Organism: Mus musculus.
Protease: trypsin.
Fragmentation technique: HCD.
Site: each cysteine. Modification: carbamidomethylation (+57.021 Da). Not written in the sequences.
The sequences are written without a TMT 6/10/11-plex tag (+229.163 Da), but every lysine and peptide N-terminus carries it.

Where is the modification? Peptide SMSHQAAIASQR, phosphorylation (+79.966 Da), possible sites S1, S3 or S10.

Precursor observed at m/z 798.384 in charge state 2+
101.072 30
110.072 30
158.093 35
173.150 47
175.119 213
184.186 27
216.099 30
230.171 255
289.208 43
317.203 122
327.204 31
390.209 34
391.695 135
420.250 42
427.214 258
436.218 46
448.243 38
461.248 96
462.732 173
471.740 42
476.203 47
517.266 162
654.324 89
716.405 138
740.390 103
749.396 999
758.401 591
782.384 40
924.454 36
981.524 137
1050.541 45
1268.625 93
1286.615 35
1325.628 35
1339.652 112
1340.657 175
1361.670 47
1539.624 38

Compatible with b1 at 317.203 and b2 at 448.243: S3. Not compatible: S1. It is S3, and not S10, that fits y4 at 461.248, y7 at 716.405 and y9 at 981.524. The answer is S3, corresponding to SMS[Phospho]HQAAIASQR.

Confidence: confident, 99%
Fragment assignments: Q immonium at 101.072; H immonium at 110.072; y1-NH3 at 158.093; y1 at 175.119; internal SQ at 216.099; whole tag at 230.171; a1 at 289.208; b1 at 317.203; internal AAIA at 327.204; y3 at 390.209; a2 at 420.250; b6-H3PO4++ at 427.214; b2 at 448.243; y4 at 461.248; b7-H3PO4++ at 462.732; b6++ at 476.203; b3-H3PO4 at 517.266; b4-H3PO4 at 654.324; y7 at 716.405; precursor-H3PO4++ at 749.396; b5-H3PO4 at 782.384; b7-H3PO4 at 924.454; y9 at 981.524; y10-H3PO4 at 1050.541